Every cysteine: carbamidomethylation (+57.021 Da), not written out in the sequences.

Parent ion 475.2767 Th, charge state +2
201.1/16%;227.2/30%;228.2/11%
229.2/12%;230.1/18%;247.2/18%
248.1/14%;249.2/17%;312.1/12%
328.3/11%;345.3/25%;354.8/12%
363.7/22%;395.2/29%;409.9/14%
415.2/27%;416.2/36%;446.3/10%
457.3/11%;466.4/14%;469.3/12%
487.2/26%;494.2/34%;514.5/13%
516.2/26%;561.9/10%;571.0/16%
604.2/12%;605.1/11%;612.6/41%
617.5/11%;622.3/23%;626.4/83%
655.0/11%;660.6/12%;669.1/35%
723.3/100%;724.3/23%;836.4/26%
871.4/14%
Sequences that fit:
1. LLTQVGYR, 99%
Modified residues: none | Molecular formula: C43H72N12O12 | Calculated mass: 948.5393 Da | Share of listed intensity explained: 37% | Bonds covered: 6 of 7 | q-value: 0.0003 | From protein: Putative ABC transporter substrate-binding lipoprotein YhfQ (yhfQ, C0SP94) | Residues: 213-220 | Protein's organism: Bacillus subtilis | Measured neutral mass: 948.539 Da
Interpreted peaks: 227.2 (b2) | 328.3 (b3) | 395.2 (y3) | 466.4 (precursor-H2O²⁺) | 494.2 (y4) | 612.6 (b6) | 622.3 (y5) | 723.3 (y6) | 724.3 (y6 isotope) | 836.4 (y7)

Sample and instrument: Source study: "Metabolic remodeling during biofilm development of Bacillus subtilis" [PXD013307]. The sample derives from Bacillus subtilis subsp. subtilis NCIB 3610 = ATCC 6051 = DSM 10. Experimental condition: strain: NCIB 3610; material: pellicle biofilm cells; time: 28 h. Enzyme: trypsin. Which fragmentation method? HCD. Fragments were measured at unit resolution, so match them within 0.5 m/z.